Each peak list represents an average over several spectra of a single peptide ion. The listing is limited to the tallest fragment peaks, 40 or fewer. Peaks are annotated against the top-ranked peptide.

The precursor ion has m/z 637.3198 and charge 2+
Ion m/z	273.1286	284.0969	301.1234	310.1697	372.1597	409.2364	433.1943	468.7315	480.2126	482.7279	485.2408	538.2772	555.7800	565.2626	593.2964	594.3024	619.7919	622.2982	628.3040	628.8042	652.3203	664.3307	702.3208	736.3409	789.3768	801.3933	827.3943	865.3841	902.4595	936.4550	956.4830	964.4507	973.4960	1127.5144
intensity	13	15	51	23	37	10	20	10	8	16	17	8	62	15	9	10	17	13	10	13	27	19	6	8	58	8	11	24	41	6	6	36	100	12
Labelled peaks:
  310.1697 y2 +YK
  409.2364 y3 +V
  538.2772 y4 +E
  652.3203 y5 +N
  789.3768 y6 +H
  902.4595 y7 +I
  973.4960 y8 +A
  555.7800 y9 2+ +H
  301.1234 b2 +YH
  372.1597 b3 +A
  485.2408 b4 +I
  622.2982 b5 +H
  736.3409 b6 +N
  865.3841 b7 +E
  433.1943 b7 2+
  964.4507 b8 +V
  482.7279 b8 2+
  1127.5144 b9 +Y
  956.4830 y8-NH3
  273.1286 a2
  594.3024 a5
  936.4550 a8
  628.3040 parent-H2O 2+
  628.8042 parent-NH3 2+
  480.2126 internal-HNEV
Putative peptide: YHAIHNEVYK
Estimated confidence: 99%
Elemental formula: C59H84N16O16
Matched intensity: 85%
Bonds covered: 9 of 9
Order not fixed by the main ion series: none

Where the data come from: The sample derives from Zea mays. Fragmentation was done with CID.